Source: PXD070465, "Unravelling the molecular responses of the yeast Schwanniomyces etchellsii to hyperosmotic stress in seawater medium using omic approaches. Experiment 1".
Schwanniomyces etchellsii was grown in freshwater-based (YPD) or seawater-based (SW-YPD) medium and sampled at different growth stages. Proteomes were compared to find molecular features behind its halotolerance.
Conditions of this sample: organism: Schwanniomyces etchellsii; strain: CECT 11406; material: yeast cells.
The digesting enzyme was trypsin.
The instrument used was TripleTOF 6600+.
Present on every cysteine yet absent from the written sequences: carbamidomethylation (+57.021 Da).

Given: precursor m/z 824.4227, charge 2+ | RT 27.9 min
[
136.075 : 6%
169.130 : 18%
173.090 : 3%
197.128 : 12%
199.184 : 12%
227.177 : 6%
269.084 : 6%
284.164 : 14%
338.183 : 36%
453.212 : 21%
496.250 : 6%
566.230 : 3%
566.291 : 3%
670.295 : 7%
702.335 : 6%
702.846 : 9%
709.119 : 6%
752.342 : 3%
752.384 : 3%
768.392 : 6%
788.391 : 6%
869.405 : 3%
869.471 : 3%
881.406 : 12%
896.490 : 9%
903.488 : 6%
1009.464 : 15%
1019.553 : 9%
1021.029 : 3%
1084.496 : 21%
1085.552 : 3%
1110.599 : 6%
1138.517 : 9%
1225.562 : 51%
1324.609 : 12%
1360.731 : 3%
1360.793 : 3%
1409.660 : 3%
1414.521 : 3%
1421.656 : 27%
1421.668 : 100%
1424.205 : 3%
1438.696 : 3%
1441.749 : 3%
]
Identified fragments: 136.075 imm Y; 197.128 int PV; 199.184 a2; 227.177 b2; 338.183 y2; 453.212 y3; 566.291 y4; 702.335 y11-H2O 2+; 752.384 y5; 881.406 y6; 896.490 b8; 1009.464 y7; 1138.517 y8; 1225.562 y9; 1324.609 y10; 1421.668 y11
Possible identities: {"LLPVSEQEWIDYR": 0.99}
Theoretical neutral mass: 1646.8304 Da | Matched intensity: 63% | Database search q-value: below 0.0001 | Observed mass: 1646.831 Da | Order not shown by the fragments: Y12-R13